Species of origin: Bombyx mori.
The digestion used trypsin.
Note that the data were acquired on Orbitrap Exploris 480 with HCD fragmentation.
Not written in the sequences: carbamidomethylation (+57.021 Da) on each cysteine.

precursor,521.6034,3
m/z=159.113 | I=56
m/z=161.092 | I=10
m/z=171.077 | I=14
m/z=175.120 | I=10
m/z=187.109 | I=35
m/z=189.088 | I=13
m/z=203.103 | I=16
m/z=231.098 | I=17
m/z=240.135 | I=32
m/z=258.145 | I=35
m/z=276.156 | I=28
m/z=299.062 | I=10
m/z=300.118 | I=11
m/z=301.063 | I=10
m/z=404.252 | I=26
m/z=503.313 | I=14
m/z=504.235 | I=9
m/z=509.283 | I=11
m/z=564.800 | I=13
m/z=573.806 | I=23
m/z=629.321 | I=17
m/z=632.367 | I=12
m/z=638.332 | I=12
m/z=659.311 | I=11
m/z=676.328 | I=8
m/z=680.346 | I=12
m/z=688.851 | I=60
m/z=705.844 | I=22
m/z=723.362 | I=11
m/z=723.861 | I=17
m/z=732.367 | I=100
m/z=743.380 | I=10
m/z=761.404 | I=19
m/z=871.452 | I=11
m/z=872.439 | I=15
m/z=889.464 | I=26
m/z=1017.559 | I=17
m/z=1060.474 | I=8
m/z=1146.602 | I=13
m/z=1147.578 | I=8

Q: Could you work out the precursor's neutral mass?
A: From (m/z − 1.00728) × 3 we get 1561.788 Da.

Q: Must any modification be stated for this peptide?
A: No.

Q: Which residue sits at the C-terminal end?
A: Lysine (K)

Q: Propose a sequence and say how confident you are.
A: {"VSTEEKQEEVKEK": "near certain, 99%"}

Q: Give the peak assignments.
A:
276.16  y2
404.25  y3
632.37  y5
761.40  y6
889.46  y7
1017.56  y8
509.28  y8 2+
1146.60  y9
573.81  y9 2+
638.33  y10 2+
688.85  y11 2+
732.37  y12 2+
187.11  b2
1060.47  b9
258.15  y2-H2O
871.45  y7-H2O
872.44  y7-NH3
564.80  y9-H2O 2+
629.32  y10-H2O 2+
723.36  y12-H2O 2+
723.86  y12-NH3 2+
159.11  a2
161.09  int(ST-CO)
171.08  int(ST-H2O)
189.09  int(ST)
203.10  int(TE-CO)
231.10  int(TE)

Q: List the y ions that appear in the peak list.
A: y2, y3, y5, y6, y7, y8, y9, y10, y11 and y12.